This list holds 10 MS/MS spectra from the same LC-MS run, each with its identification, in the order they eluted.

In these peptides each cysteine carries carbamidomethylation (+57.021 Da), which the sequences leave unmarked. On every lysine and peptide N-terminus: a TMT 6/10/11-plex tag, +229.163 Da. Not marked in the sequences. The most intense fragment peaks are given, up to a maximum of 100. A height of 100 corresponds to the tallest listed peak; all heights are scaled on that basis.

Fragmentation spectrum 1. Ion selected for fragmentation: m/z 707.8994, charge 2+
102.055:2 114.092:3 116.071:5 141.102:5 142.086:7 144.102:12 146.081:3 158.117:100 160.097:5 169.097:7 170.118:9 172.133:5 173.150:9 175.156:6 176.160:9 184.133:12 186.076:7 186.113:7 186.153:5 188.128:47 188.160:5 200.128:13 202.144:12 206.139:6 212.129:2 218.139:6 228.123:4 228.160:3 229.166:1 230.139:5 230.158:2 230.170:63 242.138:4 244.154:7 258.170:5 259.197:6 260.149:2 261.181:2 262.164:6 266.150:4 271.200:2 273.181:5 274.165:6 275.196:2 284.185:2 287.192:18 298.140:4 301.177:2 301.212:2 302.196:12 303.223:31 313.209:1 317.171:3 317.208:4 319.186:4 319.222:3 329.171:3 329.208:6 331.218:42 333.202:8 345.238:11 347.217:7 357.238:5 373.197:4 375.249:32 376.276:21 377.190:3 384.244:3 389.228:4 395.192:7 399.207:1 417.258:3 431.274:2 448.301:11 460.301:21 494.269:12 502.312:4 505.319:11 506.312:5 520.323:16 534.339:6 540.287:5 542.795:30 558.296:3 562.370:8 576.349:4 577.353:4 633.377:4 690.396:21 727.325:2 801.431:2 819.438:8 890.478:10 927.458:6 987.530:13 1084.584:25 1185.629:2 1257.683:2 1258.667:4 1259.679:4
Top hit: TPPAEGQEK
Confidence in the match: 99%
Runners-up: -
Calculated mass: 1413.7869 Da
Bond coverage: 8 of 8
Fragment annotation: {"imm E": 102.055, "intact tag": 230.170, "internal PPA": 266.150, "internal PAE": 298.140, "a1+": 303.223, "b1+": 331.218, "y1+": 376.276, "internal PPAE": 395.192, "y7++": 494.269, "y2+": 505.319, "y8++": 542.795, "y3+": 633.377, "y4+": 690.396, "y5-H2O+": 801.431, "y5+": 819.438, "y6+": 890.478, "y7+": 987.530, "y8+": 1084.584}

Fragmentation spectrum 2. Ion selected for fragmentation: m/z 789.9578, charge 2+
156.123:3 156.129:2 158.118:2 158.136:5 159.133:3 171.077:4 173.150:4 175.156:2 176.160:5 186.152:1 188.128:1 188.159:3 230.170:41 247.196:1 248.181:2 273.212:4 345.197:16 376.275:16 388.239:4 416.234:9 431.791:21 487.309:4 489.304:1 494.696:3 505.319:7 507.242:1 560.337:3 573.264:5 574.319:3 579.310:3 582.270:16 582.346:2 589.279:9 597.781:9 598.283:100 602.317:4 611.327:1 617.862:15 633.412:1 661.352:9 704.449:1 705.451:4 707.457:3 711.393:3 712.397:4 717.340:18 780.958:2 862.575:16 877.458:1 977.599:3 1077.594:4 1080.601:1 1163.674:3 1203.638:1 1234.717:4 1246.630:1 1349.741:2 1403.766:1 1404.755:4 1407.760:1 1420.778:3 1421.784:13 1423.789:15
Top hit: DAWDKEK
Confidence in the match: 99%
Runners-up: -
Calculated mass: 1577.9022 Da
Bond coverage: 6 of 6
Fragment annotation: {"intact tag": 230.170, "b1+": 345.197, "y1+": 376.275, "a2+": 388.239, "b2+": 416.234, "y2-H2O+": 487.309, "y4++": 489.304, "y2+": 505.319, "a3+": 574.319, "y5++": 582.346, "b3+": 602.317, "y6++": 617.862, "b4+": 717.340, "precursor-H2O++": 780.958, "y3+": 862.575, "y4+": 977.599, "y5+": 1163.674, "b6+": 1203.638, "y6+": 1234.717}

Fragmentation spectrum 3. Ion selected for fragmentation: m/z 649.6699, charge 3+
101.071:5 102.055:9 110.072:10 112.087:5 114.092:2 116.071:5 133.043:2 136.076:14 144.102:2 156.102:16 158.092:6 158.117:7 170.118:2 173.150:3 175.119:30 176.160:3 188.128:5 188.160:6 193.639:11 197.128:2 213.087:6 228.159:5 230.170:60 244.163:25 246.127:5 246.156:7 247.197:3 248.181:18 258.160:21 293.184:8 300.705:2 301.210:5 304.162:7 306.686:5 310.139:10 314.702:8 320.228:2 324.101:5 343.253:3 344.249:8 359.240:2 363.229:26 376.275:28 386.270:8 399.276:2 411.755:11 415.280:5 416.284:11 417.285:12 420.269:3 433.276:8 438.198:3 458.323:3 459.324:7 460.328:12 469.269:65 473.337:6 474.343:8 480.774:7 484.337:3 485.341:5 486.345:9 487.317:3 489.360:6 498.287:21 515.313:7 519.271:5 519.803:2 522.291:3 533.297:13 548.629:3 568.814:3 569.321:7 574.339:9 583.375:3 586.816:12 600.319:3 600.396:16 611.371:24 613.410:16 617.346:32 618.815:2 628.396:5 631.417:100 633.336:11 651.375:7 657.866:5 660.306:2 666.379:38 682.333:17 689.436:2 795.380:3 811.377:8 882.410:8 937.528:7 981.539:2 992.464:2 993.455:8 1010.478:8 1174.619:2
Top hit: RELPPDQAEYCIAR
Confidence in the match: 99%
Runners-up: -
Calculated mass: 1945.9883 Da
Bond coverage: 13 of 13
Fragment annotation: {"imm Q": 101.071, "imm E": 102.055, "imm R-NH3": 112.087, "imm C(cam)": 133.043, "imm Y": 136.076, "y1-NH3+": 158.092, "y1+": 175.119, "b1++": 193.639, "intact tag": 230.170, "y2+": 246.156, "b2++": 258.160, "internal PPD": 310.139, "b3++": 314.702, "y3+": 359.240, "b4++": 363.229, "b1+": 386.270, "b5++": 411.755, "internal PPDQ": 438.198, "b6++": 469.269, "a2+": 487.317, "b2-NH3+": 498.287, "b2+": 515.313, "y4+": 519.271, "b7++": 533.297, "b8++": 568.814, "b3-NH3+": 611.371, "b3+": 628.396, "b9++": 633.336, "y11++": 660.306, "y5+": 682.333, "y6+": 811.377, "y7+": 882.410, "b6+": 937.528, "y8-H2O+": 992.464, "y8+": 1010.478}

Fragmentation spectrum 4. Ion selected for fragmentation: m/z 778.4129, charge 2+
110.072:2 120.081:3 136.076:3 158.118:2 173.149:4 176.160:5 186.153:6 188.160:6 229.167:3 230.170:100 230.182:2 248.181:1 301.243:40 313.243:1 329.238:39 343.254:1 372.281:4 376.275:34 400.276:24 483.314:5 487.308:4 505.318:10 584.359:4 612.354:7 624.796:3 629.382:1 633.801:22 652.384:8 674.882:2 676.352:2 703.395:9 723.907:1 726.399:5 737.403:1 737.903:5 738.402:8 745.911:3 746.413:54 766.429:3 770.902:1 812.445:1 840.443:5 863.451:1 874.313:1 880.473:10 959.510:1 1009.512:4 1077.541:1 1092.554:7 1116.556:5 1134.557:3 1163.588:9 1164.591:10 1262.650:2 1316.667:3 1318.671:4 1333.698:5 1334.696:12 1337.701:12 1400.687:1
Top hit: VAM(ox)ENNFEK
Confidence in the match: 99%
Runners-up: -
Calculated mass: 1554.8118 Da
Bond coverage: 8 of 8
Fragment annotation: {"imm F": 120.081, "intact tag": 230.170, "a1+": 301.243, "b1+": 329.238, "a2+": 372.281, "y1+": 376.275, "b2+": 400.276, "b3-CH4SO+": 483.314, "y2-H2O+": 487.308, "y2+": 505.318, "b4-CH4SO+": 612.354, "y3+": 652.384, "b4+": 676.352, "b5-CH4SO+": 726.399, "precursor-CH4SO++": 746.413, "y4+": 766.429, "b6-CH4SO+": 840.443, "y5-NH3+": 863.451, "y5+": 880.473, "y6+": 1009.512, "y7-CH4SO+": 1092.554, "b8-CH4SO+": 1116.556, "y8-CH4SO+": 1163.588, "y8-CH4SO+ M+1": 1164.591}

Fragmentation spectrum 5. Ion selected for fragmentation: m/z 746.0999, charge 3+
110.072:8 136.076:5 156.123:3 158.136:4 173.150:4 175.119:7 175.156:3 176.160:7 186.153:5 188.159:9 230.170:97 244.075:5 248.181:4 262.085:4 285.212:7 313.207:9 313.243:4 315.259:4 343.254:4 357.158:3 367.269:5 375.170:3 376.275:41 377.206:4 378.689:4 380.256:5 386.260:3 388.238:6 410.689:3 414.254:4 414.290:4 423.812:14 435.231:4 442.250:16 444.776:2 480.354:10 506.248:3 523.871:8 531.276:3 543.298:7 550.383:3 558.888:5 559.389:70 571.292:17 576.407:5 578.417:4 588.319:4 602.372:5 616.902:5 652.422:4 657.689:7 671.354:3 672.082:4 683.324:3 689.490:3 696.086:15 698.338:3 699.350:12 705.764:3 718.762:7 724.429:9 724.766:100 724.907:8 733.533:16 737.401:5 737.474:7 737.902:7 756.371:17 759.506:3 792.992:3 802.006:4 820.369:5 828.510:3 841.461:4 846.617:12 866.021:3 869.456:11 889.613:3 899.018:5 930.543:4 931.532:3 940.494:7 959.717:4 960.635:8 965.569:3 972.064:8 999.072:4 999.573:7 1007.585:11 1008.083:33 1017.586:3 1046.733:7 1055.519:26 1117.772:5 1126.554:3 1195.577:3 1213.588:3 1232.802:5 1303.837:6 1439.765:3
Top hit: M(ox)EEQGLADASLLKK
Confidence in the match: 99%
Runners-up: -
Calculated mass: 2235.2753 Da
Bond coverage: 12 of 13
Fragment annotation: {"intact tag": 230.170, "y2++": 367.269, "y1+": 376.275, "b1+": 377.206, "y3++": 423.812, "b2-CH4SO+": 442.250, "y4++": 480.354, "b2+": 506.248, "y5++": 523.871, "y6-H2O++": 550.383, "y6++": 559.389, "b3-CH4SO+": 571.292, "y7++": 616.902, "y8++": 652.422, "b4-CH4SO+": 699.350, "precursor-CH4SO+++": 724.766, "y2+": 733.533, "y10++": 737.474, "b5-CH4SO+": 756.371, "y11-NH3++": 792.992, "b5+": 820.369, "y3+": 846.617, "y12++": 866.021, "b6-CH4SO+": 869.456, "y13++": 930.543, "b7-CH4SO+": 940.494, "y5+": 1046.733, "b8-CH4SO+": 1055.519, "y6+": 1117.772, "b9-CH4SO+": 1126.554, "b10-CH4SO+": 1213.588, "y7+": 1232.802, "y8+": 1303.837, "b12-CH4SO+": 1439.765}

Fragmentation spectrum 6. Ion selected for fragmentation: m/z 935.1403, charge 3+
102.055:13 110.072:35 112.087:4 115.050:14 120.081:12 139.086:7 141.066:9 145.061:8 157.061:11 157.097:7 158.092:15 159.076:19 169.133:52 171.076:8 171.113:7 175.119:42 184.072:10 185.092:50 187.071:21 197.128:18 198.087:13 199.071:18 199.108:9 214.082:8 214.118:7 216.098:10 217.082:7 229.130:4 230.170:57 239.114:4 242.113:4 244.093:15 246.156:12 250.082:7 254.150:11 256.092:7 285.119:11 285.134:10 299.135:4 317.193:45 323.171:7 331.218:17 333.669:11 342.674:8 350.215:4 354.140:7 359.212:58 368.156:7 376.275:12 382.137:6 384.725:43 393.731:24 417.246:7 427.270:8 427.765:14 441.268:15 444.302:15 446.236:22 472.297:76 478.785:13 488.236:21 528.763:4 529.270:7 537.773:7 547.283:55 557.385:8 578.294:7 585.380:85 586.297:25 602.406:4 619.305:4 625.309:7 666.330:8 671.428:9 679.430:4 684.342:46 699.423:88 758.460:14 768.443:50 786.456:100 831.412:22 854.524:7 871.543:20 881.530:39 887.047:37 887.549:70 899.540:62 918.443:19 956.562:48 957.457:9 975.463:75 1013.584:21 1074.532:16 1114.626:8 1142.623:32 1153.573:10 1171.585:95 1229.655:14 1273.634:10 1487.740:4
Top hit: ELLNSLGGESSGGTTPVGSFHTEAAR
Confidence in the match: 99%
Runners-up: -
Calculated mass: 2802.3987 Da
Bond coverage: 21 of 25
Fragment annotation: {"imm E": 102.055, "imm H": 110.072, "imm R-NH3": 112.087, "internal GG": 115.050, "imm F": 120.081, "internal GT-H2O": 141.066, "internal SG": 145.061, "internal VG": 157.097, "y1-NH3+": 158.092, "internal GT": 159.076, "internal PV-CO": 169.133, "internal LG": 171.113, "y1+": 175.119, "internal GE": 187.071, "internal PV": 197.128, "internal GGT-H2O": 198.087, "internal ES-H2O": 199.071, "internal TP": 199.108, "internal GGT": 216.098, "internal ES": 217.082, "y2-NH3+": 229.130, "intact tag": 230.170, "internal HT": 239.114, "internal GGE": 244.093, "y2+": 246.156, "internal PVG": 254.150, "internal FH": 285.134, "y3+": 317.193, "a1+": 331.218, "y6-H2O++": 333.669, "y6++": 342.674, "b1+": 359.212, "internal HTE": 368.156, "a2+": 444.302, "y4+": 446.236, "b2+": 472.297, "y9++": 488.236, "y10-H2O++": 528.763, "y5-H2O+": 529.270, "y10++": 537.773, "y5+": 547.283, "a3+": 557.385, "b3+": 585.380, "y11++": 586.297, "internal PVGSFH": 625.309, "y6-H2O+": 666.330, "a4+": 671.428, "y6+": 684.342, "b4+": 699.423, "a5+": 758.460, "b5-H2O+": 768.443, "b5+": 786.456, "y7+": 831.412, "a6+": 871.543, "b6-H2O+": 881.530, "b6+": 899.540, "y8+": 918.443, "b7+": 956.562, "y9-H2O+": 957.457, "y9+": 975.463, "b8+": 1013.584, "y10+": 1074.532, "a9+": 1114.626, "b9+": 1142.623, "y11-H2O+": 1153.573, "y11+": 1171.585, "b10+": 1229.655}

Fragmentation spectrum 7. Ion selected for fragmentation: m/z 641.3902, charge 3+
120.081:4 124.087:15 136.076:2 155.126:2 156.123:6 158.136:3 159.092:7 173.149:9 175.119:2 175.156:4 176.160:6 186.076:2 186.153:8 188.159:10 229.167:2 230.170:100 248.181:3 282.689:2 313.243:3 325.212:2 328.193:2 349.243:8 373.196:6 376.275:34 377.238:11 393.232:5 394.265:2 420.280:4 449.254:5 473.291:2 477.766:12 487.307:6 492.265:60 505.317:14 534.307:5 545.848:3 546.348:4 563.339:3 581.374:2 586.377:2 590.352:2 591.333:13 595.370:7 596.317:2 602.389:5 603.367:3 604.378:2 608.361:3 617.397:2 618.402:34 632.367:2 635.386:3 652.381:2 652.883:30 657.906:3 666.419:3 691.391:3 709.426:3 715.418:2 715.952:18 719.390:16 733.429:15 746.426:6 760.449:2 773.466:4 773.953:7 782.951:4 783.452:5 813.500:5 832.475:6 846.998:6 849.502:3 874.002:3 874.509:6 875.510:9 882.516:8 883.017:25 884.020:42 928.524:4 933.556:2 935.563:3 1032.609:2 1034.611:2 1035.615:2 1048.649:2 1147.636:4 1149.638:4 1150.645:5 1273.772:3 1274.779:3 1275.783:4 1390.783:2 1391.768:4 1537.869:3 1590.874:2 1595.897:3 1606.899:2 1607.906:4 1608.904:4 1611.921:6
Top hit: FDVQLKDLEK
Confidence in the match: 99%
Runners-up: -
Calculated mass: 1921.1493 Da
Bond coverage: 9 of 9
Fragment annotation: {"imm F": 120.081, "intact tag": 230.170, "a1+": 349.243, "y1+": 376.275, "b1+": 377.238, "internal KD": 473.291, "y2-H2O+": 487.307, "b2+": 492.265, "y2+": 505.317, "y5++": 545.848, "a3+": 563.339, "internal LKD": 586.377, "b3+": 591.333, "b6++": 595.370, "y6++": 602.389, "y3+": 618.402, "precursor-H2O+++": 635.386, "b7++": 652.883, "y7-NH3++": 657.906, "y7++": 666.419, "b8++": 709.426, "y4-H2O+": 715.418, "y8++": 715.952, "b4+": 719.390, "y4+": 733.429, "y9++": 773.466, "b9++": 773.953, "b5+": 832.475}

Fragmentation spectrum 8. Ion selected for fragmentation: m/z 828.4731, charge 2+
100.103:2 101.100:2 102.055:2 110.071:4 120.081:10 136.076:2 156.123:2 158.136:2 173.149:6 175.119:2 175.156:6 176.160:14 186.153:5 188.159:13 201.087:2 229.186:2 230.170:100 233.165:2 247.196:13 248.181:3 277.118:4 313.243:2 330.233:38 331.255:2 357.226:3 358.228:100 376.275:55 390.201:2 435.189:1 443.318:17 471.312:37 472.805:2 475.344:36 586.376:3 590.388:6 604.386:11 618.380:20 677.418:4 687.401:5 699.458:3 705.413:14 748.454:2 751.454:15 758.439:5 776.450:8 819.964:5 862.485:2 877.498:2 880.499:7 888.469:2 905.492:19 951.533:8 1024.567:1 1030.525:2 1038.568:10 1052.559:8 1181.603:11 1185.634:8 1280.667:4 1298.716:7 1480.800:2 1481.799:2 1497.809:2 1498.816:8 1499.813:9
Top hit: QIFSAEFEVK
Confidence in the match: 99%
Runners-up: -
Calculated mass: 1654.9336 Da
Bond coverage: 9 of 9
Fragment annotation: {"imm E": 102.055, "imm F": 120.081, "internal AE": 201.087, "intact tag": 230.170, "internal EF": 277.118, "a1+": 330.233, "b1+": 358.228, "y1+": 376.275, "internal FSAE": 435.189, "a2+": 443.318, "b2+": 471.312, "y2+": 475.344, "y3-H2O+": 586.376, "a3+": 590.388, "y3+": 604.386, "b3+": 618.380, "a4+": 677.418, "b4-H2O+": 687.401, "b4+": 705.413, "a5+": 748.454, "y4+": 751.454, "b5-H2O+": 758.439, "b5+": 776.450, "precursor-NH3++": 819.964, "y5-H2O+": 862.485, "a6+": 877.498, "y5+": 880.499, "b6-NH3+": 888.469, "b6+": 905.492, "y6+": 951.533, "a7+": 1024.567, "y7+": 1038.568, "b7+": 1052.559, "b8+": 1181.603, "y8+": 1185.634, "b9+": 1280.667, "y9+": 1298.716}

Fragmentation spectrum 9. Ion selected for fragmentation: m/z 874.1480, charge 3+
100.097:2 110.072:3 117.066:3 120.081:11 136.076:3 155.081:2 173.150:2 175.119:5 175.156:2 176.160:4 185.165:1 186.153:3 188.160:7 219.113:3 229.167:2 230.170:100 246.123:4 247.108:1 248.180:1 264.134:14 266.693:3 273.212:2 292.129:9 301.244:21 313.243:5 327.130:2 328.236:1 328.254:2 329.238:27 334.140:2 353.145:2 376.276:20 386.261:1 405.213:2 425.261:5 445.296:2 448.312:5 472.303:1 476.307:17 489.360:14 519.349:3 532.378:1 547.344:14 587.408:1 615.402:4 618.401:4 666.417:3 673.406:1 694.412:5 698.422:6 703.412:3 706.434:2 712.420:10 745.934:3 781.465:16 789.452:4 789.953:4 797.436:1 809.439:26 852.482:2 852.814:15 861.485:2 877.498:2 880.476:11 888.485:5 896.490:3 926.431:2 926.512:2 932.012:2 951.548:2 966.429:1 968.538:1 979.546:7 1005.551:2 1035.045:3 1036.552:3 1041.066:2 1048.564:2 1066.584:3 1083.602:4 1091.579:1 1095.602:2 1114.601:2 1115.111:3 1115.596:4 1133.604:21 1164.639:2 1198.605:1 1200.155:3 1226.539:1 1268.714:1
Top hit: VFAFDAVSKPGM(ox)DYELK
Confidence in the match: 99%
Runners-up: -
Calculated mass: 2619.4227 Da
Bond coverage: 15 of 16
Fragment annotation: {"imm F": 120.081, "imm Y": 136.076, "internal PG": 155.081, "internal FA": 219.113, "intact tag": 230.170, "a1+": 301.244, "b1+": 329.238, "internal AFD": 334.140, "y1+": 376.276, "internal SK": 445.296, "a2+": 448.312, "b2+": 476.307, "y2+": 489.360, "a3+": 519.349, "b3+": 547.344, "internal AVSK": 615.402, "y3+": 618.401, "a4+": 666.417, "b4+": 694.412, "b9-H2O++": 703.412, "b9++": 712.420, "y4+": 781.465, "b11++": 789.452, "b11++ M+1": 789.953, "b5+": 809.439, "a6+": 852.482, "precursor-CH4SO+++": 852.814, "b6+": 880.476, "y5+": 896.490, "a7+": 951.548, "b7+": 979.546, "y7-CH4SO+": 1036.552, "b8-H2O+": 1048.564, "b8+": 1066.584, "y8-CH4SO+": 1133.604}

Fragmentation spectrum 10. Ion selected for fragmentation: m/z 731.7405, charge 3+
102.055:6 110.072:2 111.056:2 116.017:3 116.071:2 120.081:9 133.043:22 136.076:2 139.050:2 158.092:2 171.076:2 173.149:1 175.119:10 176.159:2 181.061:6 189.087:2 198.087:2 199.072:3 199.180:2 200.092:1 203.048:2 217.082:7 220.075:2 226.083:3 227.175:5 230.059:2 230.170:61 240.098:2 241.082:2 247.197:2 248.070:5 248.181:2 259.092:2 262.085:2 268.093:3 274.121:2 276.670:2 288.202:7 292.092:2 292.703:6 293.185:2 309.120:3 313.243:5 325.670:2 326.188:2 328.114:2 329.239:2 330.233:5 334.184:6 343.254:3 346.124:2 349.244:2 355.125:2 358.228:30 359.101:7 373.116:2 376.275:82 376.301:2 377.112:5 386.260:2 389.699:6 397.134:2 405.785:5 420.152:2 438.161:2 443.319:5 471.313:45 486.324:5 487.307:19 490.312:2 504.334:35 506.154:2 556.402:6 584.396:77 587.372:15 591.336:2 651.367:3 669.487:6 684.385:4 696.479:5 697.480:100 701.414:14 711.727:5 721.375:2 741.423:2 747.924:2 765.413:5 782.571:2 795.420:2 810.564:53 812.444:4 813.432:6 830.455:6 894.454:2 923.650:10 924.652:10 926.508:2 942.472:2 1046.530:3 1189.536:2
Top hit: QLLLLLCSEENM(ox)QK
Confidence in the match: 99%
Runners-up: -
Calculated mass: 2192.1951 Da
Bond coverage: 11 of 13
Fragment annotation: {"imm E": 102.055, "imm C(cam)": 133.043, "internal SE-CO": 189.087, "internal SE-H2O": 199.072, "internal LL-CO": 199.180, "internal SE": 217.082, "internal CS-CO": 220.075, "internal LL": 227.175, "internal CS-H2O": 230.059, "intact tag": 230.170, "internal EE-H2O": 241.082, "internal CS": 248.070, "internal EE": 259.092, "internal NM(ox)": 262.085, "internal LC": 274.121, "y3++": 326.188, "internal SEE-H2O": 328.114, "a1+": 330.233, "internal SEE": 346.124, "b1+": 358.228, "internal CSE-H2O": 359.101, "y1+": 376.275, "internal CSE": 377.112, "a2+": 443.319, "b2+": 471.313, "y2-H2O+": 486.324, "y2-NH3+": 487.307, "y2+": 504.334, "internal CSEE": 506.154, "a3+": 556.402, "b3+": 584.396, "y3-CH4SO+": 587.372, "y3+": 651.367, "a4+": 669.487, "b4+": 697.480, "y4-CH4SO+": 701.414, "y4+": 765.413, "a5+": 782.571, "b5+": 810.564, "y5-CH4SO+": 830.455, "y5+": 894.454, "b6+": 923.650, "b6+ M+1": 924.652, "y7-CH4SO+": 1046.530}

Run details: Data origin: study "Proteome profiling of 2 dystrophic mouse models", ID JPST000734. Organism: Mus musculus. Recorded for this sample: strain: C57BL/6 background; material: tibialis anterior muscle; health: mixed: healthy and Duchenne muscular dystrophy models; multiplexed genotypes: wild type, mdx, mdx52 (3 mice each); fraction: IEF fraction 57. The protease here was trypsin. The mass spectrometer used was Q Exactive, with HCD as the fragmentation method.